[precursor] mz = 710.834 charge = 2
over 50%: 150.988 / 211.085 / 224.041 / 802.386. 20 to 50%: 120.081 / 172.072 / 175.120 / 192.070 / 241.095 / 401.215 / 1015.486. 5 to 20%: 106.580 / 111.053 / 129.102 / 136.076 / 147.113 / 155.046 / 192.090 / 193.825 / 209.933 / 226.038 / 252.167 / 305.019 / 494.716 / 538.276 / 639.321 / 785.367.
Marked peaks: y1 +R = 175.120, y3 +PE = 401.215, y4 +H = 538.276, y5 +T = 639.321, y6 +Y = 802.386, b2 +NG = 172.072, y6-NH3 = 785.367, b2-NH3 = 155.046, b3-H2O = 241.095, imm(F) = 120.081, imm(Y) = 136.076
Likeliest peptide: NGSFNVYTHPER, confident, 99%
Matched intensity: 41%

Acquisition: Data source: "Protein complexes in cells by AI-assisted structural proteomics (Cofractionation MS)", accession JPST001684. Sample organism: Bacillus subtilis subsp. subtilis str. 168. Conditions of this sample: strain: 168. The digesting enzyme was trypsin. Measured on Q Exactive.